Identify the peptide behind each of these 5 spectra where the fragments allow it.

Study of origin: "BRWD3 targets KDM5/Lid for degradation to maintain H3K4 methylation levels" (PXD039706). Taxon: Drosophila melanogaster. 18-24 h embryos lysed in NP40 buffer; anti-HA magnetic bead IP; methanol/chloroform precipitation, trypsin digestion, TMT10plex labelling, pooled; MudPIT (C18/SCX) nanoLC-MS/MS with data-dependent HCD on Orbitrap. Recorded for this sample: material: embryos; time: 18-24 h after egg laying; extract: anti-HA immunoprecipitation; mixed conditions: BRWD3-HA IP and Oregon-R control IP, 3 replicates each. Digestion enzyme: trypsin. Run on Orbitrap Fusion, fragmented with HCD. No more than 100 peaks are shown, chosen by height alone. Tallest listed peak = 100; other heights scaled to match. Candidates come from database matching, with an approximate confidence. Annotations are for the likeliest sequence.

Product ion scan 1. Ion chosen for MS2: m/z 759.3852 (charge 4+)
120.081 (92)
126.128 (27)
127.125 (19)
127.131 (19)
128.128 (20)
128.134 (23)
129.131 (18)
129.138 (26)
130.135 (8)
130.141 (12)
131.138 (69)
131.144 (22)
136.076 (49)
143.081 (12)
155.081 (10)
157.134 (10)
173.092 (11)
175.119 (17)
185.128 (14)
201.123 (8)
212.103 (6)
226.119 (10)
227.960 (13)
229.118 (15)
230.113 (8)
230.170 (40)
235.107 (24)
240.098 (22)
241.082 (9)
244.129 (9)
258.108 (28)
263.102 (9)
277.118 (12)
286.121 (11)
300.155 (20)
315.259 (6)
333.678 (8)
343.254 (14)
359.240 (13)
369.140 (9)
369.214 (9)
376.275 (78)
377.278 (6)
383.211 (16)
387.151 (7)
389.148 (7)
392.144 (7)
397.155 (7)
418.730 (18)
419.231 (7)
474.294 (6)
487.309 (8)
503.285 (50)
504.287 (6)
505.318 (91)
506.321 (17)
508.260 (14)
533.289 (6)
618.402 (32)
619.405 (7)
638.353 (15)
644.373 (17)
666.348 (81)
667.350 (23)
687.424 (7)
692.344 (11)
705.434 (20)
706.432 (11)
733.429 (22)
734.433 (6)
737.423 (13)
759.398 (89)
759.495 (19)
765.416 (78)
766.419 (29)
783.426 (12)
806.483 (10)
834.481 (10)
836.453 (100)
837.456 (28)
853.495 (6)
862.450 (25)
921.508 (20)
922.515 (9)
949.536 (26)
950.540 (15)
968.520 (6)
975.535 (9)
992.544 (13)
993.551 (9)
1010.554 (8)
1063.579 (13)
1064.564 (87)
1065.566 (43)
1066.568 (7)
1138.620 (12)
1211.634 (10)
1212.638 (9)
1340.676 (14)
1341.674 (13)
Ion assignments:
y1 376.275
y2 505.318
y3 618.402
y4 705.434
y5 806.483
y6 921.508
y7 992.544
y8 1063.579
b1 343.254
b2 503.285
b3 666.348
b4 765.416
b5 836.453
b6 949.536
b7 1064.564
b8 1211.634
b9 1340.676
y2-H2O 487.309
y4-H2O 687.424
a1 315.259
a3 638.353
a4 737.423
internal AA 143.081
internal AT-H2O 155.081
internal AL-CO 157.134
internal AT 173.092
internal AL 185.128
internal SL 201.123
internal ATA-H2O 226.119
internal LD 229.118
internal EQ-CO 230.113
internal DF-CO 235.107
internal EQ-H2O 240.098
internal ATA 244.129
internal EQ 258.108
internal DF 263.102
internal FE 277.118
internal ALD 300.155
internal EQE-H2O 369.140
internal EQE 387.151
internal QEM 389.148
internal DFE 392.144
imm F 120.081
imm Y 136.076
intact tag 230.170
tag reporter 126.128
tag reporter 127.125
tag reporter 127.131
tag reporter 128.128
tag reporter 128.134
tag reporter 129.131
tag reporter 129.138
tag reporter 130.135
tag reporter 130.141
tag reporter 131.138
tag reporter 131.144
y1 M+1 377.278
b2 M+1 504.287
y2 M+1 506.321
y3 M+1 619.405
b3 M+1 667.350
y4 M+1 706.432
b4 M+1 766.419
b5 M+1 837.456
y6 M+1 922.515
b6 M+1 950.540
y7 M+1 993.551
b7 M+1 1065.566
b7 M+2 1066.568
b8 M+1 1212.638
b9 M+1 1341.674
Potential peptides:
* (+229.16)-LC(+57.02)YVALDFEQEMATAAAS(+27.99)TSLEK(+229.16) [toss-up, 40%]
* (+229.16)-LC(+57.02)YVALDFEQEMATAAASTS(+27.99)LEK(+229.16) [long shot, 25%]
* (+229.16)-LC(+57.02)YVALDFEQEMATAAAST(+27.99)SLEK(+229.16) [long shot, 20%]
The peaks do not settle the modification site.

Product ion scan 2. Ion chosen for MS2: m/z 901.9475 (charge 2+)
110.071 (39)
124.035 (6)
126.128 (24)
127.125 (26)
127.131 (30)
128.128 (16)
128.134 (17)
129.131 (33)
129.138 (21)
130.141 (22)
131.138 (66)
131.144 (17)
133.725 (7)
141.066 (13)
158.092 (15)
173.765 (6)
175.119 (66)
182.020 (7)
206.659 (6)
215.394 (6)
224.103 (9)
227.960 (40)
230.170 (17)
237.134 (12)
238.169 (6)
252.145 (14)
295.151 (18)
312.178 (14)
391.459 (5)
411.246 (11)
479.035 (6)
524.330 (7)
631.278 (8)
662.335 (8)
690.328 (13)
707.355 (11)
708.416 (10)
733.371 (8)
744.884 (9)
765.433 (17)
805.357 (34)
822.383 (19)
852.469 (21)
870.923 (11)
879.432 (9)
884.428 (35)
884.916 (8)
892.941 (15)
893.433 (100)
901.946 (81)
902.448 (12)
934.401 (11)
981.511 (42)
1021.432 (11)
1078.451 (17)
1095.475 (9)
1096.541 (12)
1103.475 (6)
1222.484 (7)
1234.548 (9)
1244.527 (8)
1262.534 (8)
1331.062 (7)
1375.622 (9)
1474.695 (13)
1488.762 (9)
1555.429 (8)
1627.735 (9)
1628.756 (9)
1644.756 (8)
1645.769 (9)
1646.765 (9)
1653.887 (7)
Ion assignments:
y1 175.119
y2 312.178
y3 411.246
y4 524.330
y6 708.416
y7 765.433
y8 852.469
y9 981.511
y10 1096.541
b3 707.355
b4 822.383
b7 1095.475
y1-NH3 158.092
y2-NH3 295.151
b3-NH3 690.328
b4-NH3 805.357
b5-NH3 934.401
b6-NH3 1021.432
b7-NH3 1078.451
b9-NH3 1262.534
b10-NH3 1375.622
b11-NH3 1474.695
precursor-H2O^2 892.941
precursor-NH3^2 893.433
precursor^2 901.946
internal VH 237.134
imm H 110.071
intact tag 230.170
tag reporter 126.128
tag reporter 127.125
tag reporter 127.131
tag reporter 128.128
tag reporter 128.134
tag reporter 129.131
tag reporter 129.138
tag reporter 130.141
tag reporter 131.138
tag reporter 131.144
precursor^2 M+1 902.448
Potential peptides:
* (+229.16)-QE(+57.02)YDESGPSIVHR [likely, 70%]
* anything else [long shot, 30%]

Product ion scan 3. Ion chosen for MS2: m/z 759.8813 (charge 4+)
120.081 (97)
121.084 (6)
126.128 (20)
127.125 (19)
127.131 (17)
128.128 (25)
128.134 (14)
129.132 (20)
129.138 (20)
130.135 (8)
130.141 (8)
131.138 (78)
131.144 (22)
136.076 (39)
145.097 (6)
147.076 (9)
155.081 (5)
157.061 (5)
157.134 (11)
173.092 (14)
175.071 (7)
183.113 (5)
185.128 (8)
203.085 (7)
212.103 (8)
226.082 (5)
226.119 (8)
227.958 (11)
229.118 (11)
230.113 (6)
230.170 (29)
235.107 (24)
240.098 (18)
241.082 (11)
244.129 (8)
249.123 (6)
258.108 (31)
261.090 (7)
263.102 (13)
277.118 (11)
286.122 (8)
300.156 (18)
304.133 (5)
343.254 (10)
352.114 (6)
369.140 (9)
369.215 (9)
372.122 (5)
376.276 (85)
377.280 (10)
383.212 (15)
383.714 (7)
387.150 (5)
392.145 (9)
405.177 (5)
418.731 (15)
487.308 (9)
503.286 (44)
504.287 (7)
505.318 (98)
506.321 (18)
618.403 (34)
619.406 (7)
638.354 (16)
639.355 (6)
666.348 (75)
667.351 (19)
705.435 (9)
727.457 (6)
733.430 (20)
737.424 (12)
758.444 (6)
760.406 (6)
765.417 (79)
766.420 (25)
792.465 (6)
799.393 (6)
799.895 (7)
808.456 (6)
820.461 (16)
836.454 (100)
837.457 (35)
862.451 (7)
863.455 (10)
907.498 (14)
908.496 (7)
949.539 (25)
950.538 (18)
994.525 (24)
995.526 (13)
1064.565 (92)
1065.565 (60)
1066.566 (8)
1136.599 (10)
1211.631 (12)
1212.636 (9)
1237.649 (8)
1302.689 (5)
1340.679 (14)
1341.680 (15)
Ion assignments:
y1 376.276
y2 505.318
y3 618.403
y4 705.435
y5 792.465
y6 907.498
y7 994.525
y9 1136.599
y10 1237.649
b1 343.254
b2 503.286
b3 666.348
b4 765.417
b5 836.454
b6 949.539
b7 1064.565
b8 1211.631
b9 1340.679
y2-H2O 487.308
a3 638.354
a4 737.424
a5 808.456
internal AT-CO 145.097
internal SS-CO 147.076
internal AT-H2O 155.081
internal SS-H2O 157.061
internal AL-CO 157.134
internal AT 173.092
internal SS 175.071
internal AL 185.128
internal MA 203.085
internal AAS-H2O 212.103
internal ATA-H2O 226.119
internal LD 229.118
internal AAS 230.113
internal DF-CO 235.107
internal EQ-H2O 240.098
internal ATA 244.129
internal FE-CO 249.123
internal EQ 258.108
internal EM 261.090
internal DF 263.102
internal FE 277.118
internal MAT-H2O 286.122
internal ALD 300.156
internal MAT 304.133
internal EQE-H2O 369.140
internal EQE 387.150
internal DFE 392.145
internal FEQ 405.177
imm F 120.081
imm Y 136.076
intact tag 230.170
tag reporter 126.128
tag reporter 127.125
tag reporter 127.131
tag reporter 128.128
tag reporter 128.134
tag reporter 129.132
tag reporter 129.138
tag reporter 130.135
tag reporter 130.141
tag reporter 131.138
tag reporter 131.144
imm F M+1 121.084
y1 M+1 377.280
b2 M+1 504.287
y2 M+1 506.321
y3 M+1 619.406
a3 M+1 639.355
b3 M+1 667.351
b4 M+1 766.420
b5 M+1 837.457
y6 M+1 908.496
b6 M+1 950.538
y7 M+1 995.526
b7 M+1 1065.565
b7 M+2 1066.566
b8 M+1 1212.636
b9 M+1 1341.680
Potential peptides:
* (+229.16)-LC(+57.02)YVALDFEQEMATAASS(+27.99)SSLEK(+229.16) [toss-up, 40%]
* (+229.16)-LC(+57.02)YVALDFEQEMATAASSSS(+27.99)LEK(+229.16) [long shot, 35%]
* (+229.16)-LC(+57.02)YVALDFEQEMATAASSS(+27.99)SLEK(+229.16) [long shot, 15%]
The peaks do not settle the modification site.

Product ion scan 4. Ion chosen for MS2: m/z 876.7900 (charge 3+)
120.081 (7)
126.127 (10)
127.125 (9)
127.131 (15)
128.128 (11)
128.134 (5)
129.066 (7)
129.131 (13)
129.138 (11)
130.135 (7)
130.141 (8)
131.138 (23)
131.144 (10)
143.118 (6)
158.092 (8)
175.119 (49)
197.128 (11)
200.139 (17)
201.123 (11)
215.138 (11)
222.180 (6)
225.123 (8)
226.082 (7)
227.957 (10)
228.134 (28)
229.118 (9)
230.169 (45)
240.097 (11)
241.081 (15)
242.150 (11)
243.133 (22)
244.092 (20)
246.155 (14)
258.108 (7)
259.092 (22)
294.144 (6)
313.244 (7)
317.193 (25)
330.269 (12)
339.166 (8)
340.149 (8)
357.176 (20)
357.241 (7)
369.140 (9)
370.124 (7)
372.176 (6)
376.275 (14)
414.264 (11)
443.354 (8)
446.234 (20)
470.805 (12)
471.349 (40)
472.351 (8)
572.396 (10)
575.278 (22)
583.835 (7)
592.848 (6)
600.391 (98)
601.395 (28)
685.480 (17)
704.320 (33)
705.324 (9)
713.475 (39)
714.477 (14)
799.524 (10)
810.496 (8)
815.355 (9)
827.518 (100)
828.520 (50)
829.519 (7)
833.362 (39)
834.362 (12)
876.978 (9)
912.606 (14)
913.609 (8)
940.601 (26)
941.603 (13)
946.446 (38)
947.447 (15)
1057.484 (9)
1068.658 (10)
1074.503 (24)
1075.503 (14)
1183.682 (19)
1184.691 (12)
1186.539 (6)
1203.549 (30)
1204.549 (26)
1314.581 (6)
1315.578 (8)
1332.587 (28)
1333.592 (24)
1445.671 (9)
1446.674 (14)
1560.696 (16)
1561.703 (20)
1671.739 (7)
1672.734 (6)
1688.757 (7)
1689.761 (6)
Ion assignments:
y1 175.119
y2 246.155
y3 317.193
y4 446.234
y5 575.278
y6 704.320
y7 833.362
y8 946.446
y9 1074.503
y10 1203.549
y11 1332.587
y12 1445.671
y13 1560.696
y14 1688.757
b2 471.349
b3 600.391
b4 713.475
b4^2 357.241
b5 827.518
b5^2 414.264
b6 940.601
b6^2 470.805
b7 1068.658
b8 1183.682
y1-NH3 158.092
y7-H2O 815.355
y9-NH3 1057.484
y11-H2O 1314.581
y14-NH3 1671.739
b5-NH3 810.496
b8-NH3^2 583.835
a1 330.269
a2 443.354
a3 572.396
a4 685.480
a5 799.524
a6 912.606
internal LN-CO 200.139
internal DL-CO 201.123
internal LE-CO 215.138
internal LE-H2O 225.123
internal LN 228.134
internal DL 229.118
internal EQ-H2O 240.097
internal EE-H2O 241.081
internal IQ 242.150
internal LE 243.133
internal QD 244.092
internal EQ 258.108
internal EE 259.092
internal ELN-H2O 339.166
internal ELN 357.176
internal LEE 372.176
intact tag 230.169
tag reporter 126.127
tag reporter 127.125
tag reporter 127.131
tag reporter 128.128
tag reporter 128.134
tag reporter 129.131
tag reporter 129.138
tag reporter 130.135
tag reporter 130.141
tag reporter 131.138
tag reporter 131.144
b2 M+1 472.351
b3 M+1 601.395
y6 M+1 705.324
b4 M+1 714.477
b5 M+1 828.520
b5 M+2 829.519
y7 M+1 834.362
a6 M+1 913.609
b6 M+1 941.603
y8 M+1 947.447
y9 M+1 1075.503
b8 M+1 1184.691
y10 M+1 1204.549
y11-H2O M+1 1315.578
y11 M+1 1333.592
y12 M+1 1446.674
y13 M+1 1561.703
y14-NH3 M+1 1672.734
y14 M+1 1689.761
Potential peptides:
* K(+229.16)LELNIQDLEEQLEEEEAAR [near certain, 98%]

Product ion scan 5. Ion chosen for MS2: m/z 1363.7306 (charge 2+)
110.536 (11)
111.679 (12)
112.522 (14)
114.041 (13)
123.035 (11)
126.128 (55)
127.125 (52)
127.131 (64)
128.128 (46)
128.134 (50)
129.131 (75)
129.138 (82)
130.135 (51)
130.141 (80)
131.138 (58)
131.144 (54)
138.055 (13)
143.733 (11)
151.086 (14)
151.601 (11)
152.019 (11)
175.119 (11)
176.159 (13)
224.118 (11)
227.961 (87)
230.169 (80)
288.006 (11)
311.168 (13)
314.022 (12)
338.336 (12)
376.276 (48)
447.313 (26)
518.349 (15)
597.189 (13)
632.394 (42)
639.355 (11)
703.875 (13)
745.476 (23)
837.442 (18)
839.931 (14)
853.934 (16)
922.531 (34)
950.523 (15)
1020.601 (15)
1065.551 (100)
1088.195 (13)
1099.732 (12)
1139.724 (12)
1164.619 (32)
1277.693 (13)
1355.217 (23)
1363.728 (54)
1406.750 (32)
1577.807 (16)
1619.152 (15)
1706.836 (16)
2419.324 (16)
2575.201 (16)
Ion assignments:
y1 376.276
y2 447.313
y3 518.349
y4 632.394
y5 745.476
y7 1020.601
b5 837.442
b6 950.523
b7 1065.551
b8 1164.619
b9 1277.693
b10 1406.750
b10^2 703.875
b12 1577.807
b13 1706.836
b13^2 853.934
a6 922.531
precursor-NH3^2 1355.217
precursor^2 1363.728
intact tag 230.169
tag reporter 126.128
tag reporter 127.125
tag reporter 127.131
tag reporter 128.128
tag reporter 128.134
tag reporter 129.131
tag reporter 129.138
tag reporter 130.135
tag reporter 130.141
tag reporter 131.138
tag reporter 131.144
Potential peptides:
* (+229.16)-LGEH(+57.02)NIDVLEGNEQFINAAK(+229.16) [likely, 70%]
* (+229.16)-LGE(+57.02)HNIDVLEGNEQFINAAK(+229.16) [long shot, 5%]
* anything else [long shot, 25%]
The peaks do not settle the modification site.